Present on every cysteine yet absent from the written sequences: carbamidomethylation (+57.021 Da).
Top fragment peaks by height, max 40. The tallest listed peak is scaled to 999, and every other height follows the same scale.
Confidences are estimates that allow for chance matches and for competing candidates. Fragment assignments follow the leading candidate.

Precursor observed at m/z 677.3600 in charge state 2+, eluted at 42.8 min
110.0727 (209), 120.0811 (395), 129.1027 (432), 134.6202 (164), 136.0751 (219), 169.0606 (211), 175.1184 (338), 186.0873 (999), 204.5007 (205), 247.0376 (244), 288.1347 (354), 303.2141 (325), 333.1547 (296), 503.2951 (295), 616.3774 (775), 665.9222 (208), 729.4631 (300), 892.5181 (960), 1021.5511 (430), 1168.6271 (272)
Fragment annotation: y1 175.1184; y2 303.2141; y4 503.2951; y5 616.3774; y6 729.4631; y7 892.5181; y8 1021.5511; y9 1168.6271; b2 186.0873; b3 333.1547; b2-NH3 169.0606; imm(F) 120.0811; imm(Y) 136.0751
Proposed sequence: ANFEYIIAEKR (confident, 99%)
Modified residues: none; Calculated mass: 1352.7089 Da; Precursor error: -2.5 ppm; Explained intensity: 76%; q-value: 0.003; Organism: Homo sapiens; Order taken from the database: A1-N2, A8-E9

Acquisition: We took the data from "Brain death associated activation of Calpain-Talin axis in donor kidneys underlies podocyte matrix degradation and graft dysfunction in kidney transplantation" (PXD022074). Sample organism: Homo sapiens. Recorded for this sample: run type: fraction series; material: kidney cortex biopsy, pooled; fraction: gel slice 19. The proteins had been digested by trypsin. Instrument = Q Exactive HF.